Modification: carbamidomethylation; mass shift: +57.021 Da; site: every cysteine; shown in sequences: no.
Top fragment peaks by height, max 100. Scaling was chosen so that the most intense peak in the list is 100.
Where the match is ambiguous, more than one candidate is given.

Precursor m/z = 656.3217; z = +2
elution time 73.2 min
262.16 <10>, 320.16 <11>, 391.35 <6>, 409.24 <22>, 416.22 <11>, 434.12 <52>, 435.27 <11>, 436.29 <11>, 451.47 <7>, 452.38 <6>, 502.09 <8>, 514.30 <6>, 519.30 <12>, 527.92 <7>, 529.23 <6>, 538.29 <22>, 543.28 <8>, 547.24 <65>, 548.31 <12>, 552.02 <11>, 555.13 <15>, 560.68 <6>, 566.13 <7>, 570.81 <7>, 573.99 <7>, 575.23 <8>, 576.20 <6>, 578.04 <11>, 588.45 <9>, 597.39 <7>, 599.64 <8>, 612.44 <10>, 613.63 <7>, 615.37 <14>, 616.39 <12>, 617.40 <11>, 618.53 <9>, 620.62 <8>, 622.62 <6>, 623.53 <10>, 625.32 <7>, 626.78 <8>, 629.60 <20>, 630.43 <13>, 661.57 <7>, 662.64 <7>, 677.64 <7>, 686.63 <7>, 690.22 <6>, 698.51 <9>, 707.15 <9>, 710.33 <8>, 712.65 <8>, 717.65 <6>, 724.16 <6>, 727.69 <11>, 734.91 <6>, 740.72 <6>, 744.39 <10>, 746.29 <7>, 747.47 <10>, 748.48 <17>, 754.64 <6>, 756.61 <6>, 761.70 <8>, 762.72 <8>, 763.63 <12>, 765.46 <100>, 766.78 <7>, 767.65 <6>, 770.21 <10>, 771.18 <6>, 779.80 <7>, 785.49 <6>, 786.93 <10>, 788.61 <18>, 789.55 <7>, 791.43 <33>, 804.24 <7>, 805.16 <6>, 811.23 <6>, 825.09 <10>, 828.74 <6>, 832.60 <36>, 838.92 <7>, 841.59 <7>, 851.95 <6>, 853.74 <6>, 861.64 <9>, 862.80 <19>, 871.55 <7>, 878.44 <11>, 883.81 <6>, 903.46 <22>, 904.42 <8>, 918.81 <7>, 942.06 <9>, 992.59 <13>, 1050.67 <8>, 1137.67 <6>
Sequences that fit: {"SFAAGLM(+15.99)ALSGDR": "80%"}
Neutral mass: 1310.629 Da
Annotated peaks: b5-H2O = 416.22, y4 or b5 = 434.12, a6 = 519.30, y5 or b6 = 547.24, y7 = 765.46, y8 or b9 = 878.44

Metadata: The digesting enzyme was trypsin. Fragment m/z values are accurate only to about 0.5.